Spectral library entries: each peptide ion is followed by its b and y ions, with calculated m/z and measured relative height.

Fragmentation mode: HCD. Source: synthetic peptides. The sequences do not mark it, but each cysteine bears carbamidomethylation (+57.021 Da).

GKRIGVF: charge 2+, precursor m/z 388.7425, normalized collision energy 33
pico 166.086 intens. 100 = y1 / pico 186.124 intens. 4 = b2 /
pico 256.669 intens. 3 = b5++ / pico 265.155 intens. 5 = y2 /
pico 306.203 intens. 9 = b6++ / pico 342.225 intens. 29 = b3 /
pico 360.232 intens. 2 = y6++ / pico 455.309 intens. 9 = b4 /
pico 512.330 intens. 56 = b5 / pico 591.361 intens. 28 = y5 /
pico 611.399 intens. 49 = b6

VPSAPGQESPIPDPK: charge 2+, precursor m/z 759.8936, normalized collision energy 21
pico 147.113 intens. 3 = y1 / pico 197.128 intens. 7 = b2 /
pico 244.166 intens. 100 = y2 / pico 284.160 intens. 5 = b3 /
pico 355.198 intens. 40 = b4 / pico 452.250 intens. 3 = b5 /
pico 456.245 intens. 22 = y4 / pico 582.798 intens. 23 = y11++ /
pico 618.317 intens. 9 = y12++ / pico 637.330 intens. 3 = b7 /
pico 661.833 intens. 7 = y13++ / pico 666.382 intens. 5 = y6 /
pico 710.359 intens. 43 = y14++ / pico 753.414 intens. 4 = y7 /
pico 766.373 intens. 4 = b8 / pico 853.405 intens. 4 = b9 /
pico 882.457 intens. 2 = y8 / pico 1063.542 intens. 19 = b11 /
pico 1067.537 intens. 2 = y10 / pico 1164.589 intens. 52 = y11 /
pico 1235.627 intens. 4 = y12 / pico 1275.622 intens. 75 = b13 /
pico 1322.659 intens. 10 = y13 / pico 1419.711 intens. 2 = y14

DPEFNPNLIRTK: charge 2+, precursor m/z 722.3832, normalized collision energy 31
pico 147.113 intens. 3 = y1 / pico 213.087 intens. 19 = b2 /
pico 248.160 intens. 3 = y2 / pico 342.130 intens. 55 = b3 /
pico 404.262 intens. 13 = y3 / pico 421.266 intens. 8 = y7++ /
pico 478.288 intens. 3 = y8++ / pico 489.198 intens. 15 = b4 /
pico 517.346 intens. 10 = y4 / pico 551.822 intens. 7 = y9++ /
pico 603.241 intens. 16 = b5 / pico 616.343 intens. 5 = y10++ /
pico 630.430 intens. 5 = y5 / pico 664.870 intens. 66 = y11++ /
pico 744.473 intens. 6 = y6 / pico 841.525 intens. 100 = y7 /
pico 927.421 intens. 2 = b8 / pico 955.568 intens. 49 = y8 /
pico 1102.637 intens. 29 = y9 / pico 1196.606 intens. 1 = b10 /
pico 1231.679 intens. 9 = y10

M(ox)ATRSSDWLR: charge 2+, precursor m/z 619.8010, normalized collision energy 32
pico 175.119 intens. 52 = y1 / pico 219.080 intens. 6 = b2 /
pico 474.282 intens. 100 = y3 / pico 510.765 intens. 3 = y8++ /
pico 546.283 intens. 10 = y9++ / pico 589.309 intens. 3 = y4 /
pico 676.341 intens. 6 = y5 / pico 763.373 intens. 19 = y6 /
pico 765.320 intens. 45 = b7 / pico 951.399 intens. 10 = b8 /
pico 1064.483 intens. 6 = b9

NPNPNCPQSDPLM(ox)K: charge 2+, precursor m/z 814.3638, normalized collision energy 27
pico 147.113 intens. 7 = y1 / pico 212.103 intens. 74 = b2 /
pico 294.148 intens. 20 = y2 / pico 326.146 intens. 33 = b3 /
pico 407.232 intens. 4 = y3 / pico 466.231 intens. 4 = y8++ /
pico 504.285 intens. 100 = y4 / pico 537.242 intens. 4 = b5 /
pico 546.247 intens. 4 = y9++ / pico 619.312 intens. 9 = y5 /
pico 651.794 intens. 85 = y11++ / pico 697.272 intens. 13 = b6 /
pico 706.344 intens. 13 = y6 / pico 708.816 intens. 41 = y12++ /
pico 757.342 intens. 50 = y13++ / pico 931.455 intens. 61 = y8 /
pico 1009.416 intens. 4 = b9 / pico 1091.486 intens. 17 = y9 /
pico 1124.443 intens. 35 = b10 / pico 1205.529 intens. 7 = y10 /
pico 1302.582 intens. 91 = y11 / pico 1334.579 intens. 4 = b12 /
pico 1416.625 intens. 9 = y12

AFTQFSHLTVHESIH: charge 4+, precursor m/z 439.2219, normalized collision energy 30
pico 156.077 intens. 100 = y1 / pico 219.113 intens. 18 = b2 /
pico 269.161 intens. 14 = y2 / pico 311.651 intens. 18 = y5++ /
pico 356.193 intens. 12 = y3 / pico 411.709 intens. 8 = y7++ /
pico 436.223 intens. 9 = y11+++ / pico 468.251 intens. 17 = y8++ /
pico 478.909 intens. 8 = y12+++ / pico 485.235 intens. 29 = y4 /
pico 512.592 intens. 15 = y13+++ / pico 536.780 intens. 22 = y9++ /
pico 580.296 intens. 39 = y10++ / pico 622.294 intens. 22 = y5 /
pico 653.831 intens. 37 = y11++ / pico 721.363 intens. 14 = y6 /
pico 822.410 intens. 38 = y7 / pico 935.495 intens. 15 = y8

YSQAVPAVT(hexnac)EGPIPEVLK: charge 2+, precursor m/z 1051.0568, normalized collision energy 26
pico 147.113 intens. 1 = y1 / pico 251.103 intens. 2 = b2 /
pico 260.197 intens. 2 = y2 / pico 359.265 intens. 2 = y3 /
pico 379.161 intens. 19 = b3 / pico 450.198 intens. 75 = b4 /
pico 549.267 intens. 100 = b5 / pico 585.361 intens. 18 = y5 /
pico 646.320 intens. 2 = b6 / pico 717.357 intens. 3 = b7 /
pico 776.927 intens. 3 = y13++ / pico 795.497 intens. 3 = y7 /
pico 816.425 intens. 6 = b8 / pico 826.461 intens. 1 = y14++ /
pico 852.519 intens. 10 = y8 / pico 981.562 intens. 4 = y9 /
pico 1285.689 intens. 3 = y10 / pico 1384.757 intens. 1 = y11 /
pico 1552.847 intens. 49 = y13 / pico 1651.915 intens. 1 = y14

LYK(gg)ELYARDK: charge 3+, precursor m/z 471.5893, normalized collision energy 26
pico 147.113 intens. 4 = y1 / pico 245.143 intens. 1 = y4++ /
pico 262.140 intens. 1 = y2 / pico 277.155 intens. 9 = b2 /
pico 324.671 intens. 2 = b4++ / pico 326.674 intens. 10 = y5++ /
pico 381.213 intens. 2 = b5++ / pico 383.216 intens. 8 = y6++ /
pico 418.241 intens. 4 = y3 / pico 447.738 intens. 7 = y7++ /
pico 489.278 intens. 19 = y4 / pico 519.293 intens. 5 = b3 /
pico 568.807 intens. 88 = y8++ / pico 633.828 intens. 5 = b9++ /
pico 648.335 intens. 8 = b4 / pico 650.338 intens. 100 = y9++ /
pico 652.341 intens. 28 = y5 / pico 761.419 intens. 7 = b5 /
pico 765.425 intens. 7 = y6 / pico 894.468 intens. 6 = y7

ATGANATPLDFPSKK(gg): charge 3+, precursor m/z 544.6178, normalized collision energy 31
pico 173.092 intens. 19 = b2 / pico 230.114 intens. 3 = b3 /
pico 287.171 intens. 33 = y4++ / pico 301.151 intens. 3 = b4 /
pico 360.706 intens. 8 = y5++ / pico 389.251 intens. 8 = y2 /
pico 415.194 intens. 15 = b5 / pico 476.283 intens. 18 = y3 /
pico 486.231 intens. 8 = b6 / pico 523.287 intens. 24 = y8++ /
pico 573.336 intens. 100 = y4 / pico 573.811 intens. 6 = y9++ /
pico 587.278 intens. 17 = b7 / pico 684.331 intens. 3 = b8 /
pico 720.404 intens. 26 = y5 / pico 835.431 intens. 30 = y6 /
pico 912.442 intens. 9 = b10 / pico 948.515 intens. 7 = y7 /
pico 1045.568 intens. 34 = y8 / pico 1146.615 intens. 3 = y9 /
pico 1217.652 intens. 1 = y10

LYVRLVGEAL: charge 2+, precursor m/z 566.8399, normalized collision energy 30
pico 132.102 intens. 46 = y1 / pico 203.139 intens. 62 = y2 /
pico 277.155 intens. 24 = b2 / pico 389.203 intens. 4 = y4 /
pico 465.774 intens. 6 = b8++ / pico 532.324 intens. 6 = b4 /
pico 645.408 intens. 8 = b5 / pico 744.477 intens. 38 = b6 /
pico 757.457 intens. 10 = y7 / pico 801.498 intens. 16 = b7 /
pico 856.525 intens. 37 = y8 / pico 930.541 intens. 100 = b8 /
pico 1001.578 intens. 52 = b9 / pico 1019.588 intens. 13 = y9

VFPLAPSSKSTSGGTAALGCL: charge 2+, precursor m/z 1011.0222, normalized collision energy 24
pico 247.144 intens. 10 = b2 / pico 292.133 intens. 20 = y2 /
pico 344.197 intens. 9 = b3 / pico 349.154 intens. 15 = y3 /
pico 457.281 intens. 12 = b4 / pico 462.238 intens. 11 = y4 /
pico 528.318 intens. 36 = b5 / pico 533.275 intens. 9 = y5 /
pico 747.367 intens. 11 = y16++ / pico 780.407 intens. 16 = b17++ /
pico 782.885 intens. 8 = y17++ / pico 836.949 intens. 7 = b18++ /
pico 887.954 intens. 100 = y19++ / pico 945.475 intens. 10 = b20++ /
pico 961.488 intens. 6 = y20++ / pico 1202.642 intens. 5 = b12 /
pico 1488.769 intens. 8 = b16 / pico 1493.726 intens. 52 = y16 /
pico 1559.806 intens. 8 = b17 / pico 1564.764 intens. 7 = y17 /
pico 1672.891 intens. 4 = b18 / pico 1729.912 intens. 5 = b19 /
pico 1774.900 intens. 5 = y19

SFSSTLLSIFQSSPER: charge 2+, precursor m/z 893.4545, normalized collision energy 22
pico 175.119 intens. 3 = y1 / pico 235.108 intens. 7 = b2 /
pico 322.140 intens. 5 = b3 / pico 401.214 intens. 35 = y3 /
pico 409.172 intens. 1 = b4 / pico 488.246 intens. 33 = y4 /
pico 510.219 intens. 4 = b5 / pico 575.278 intens. 32 = y5 /
pico 623.304 intens. 19 = b6 / pico 703.337 intens. 27 = y6 /
pico 732.888 intens. 2 = y13++ / pico 736.388 intens. 21 = b7 /
pico 776.404 intens. 5 = y14++ / pico 823.420 intens. 9 = b8 /
pico 850.405 intens. 82 = y7 / pico 936.504 intens. 6 = b9 /
pico 963.489 intens. 32 = y8 / pico 1050.521 intens. 100 = y9 /
pico 1083.572 intens. 6 = b10 / pico 1163.605 intens. 58 = y10 /
pico 1211.631 intens. 7 = b11 / pico 1276.690 intens. 18 = y11 /
pico 1298.663 intens. 8 = b12 / pico 1377.737 intens. 7 = y12 /
pico 1385.695 intens. 4 = b13 / pico 1464.769 intens. 3 = y13 /
pico 1551.801 intens. 5 = y14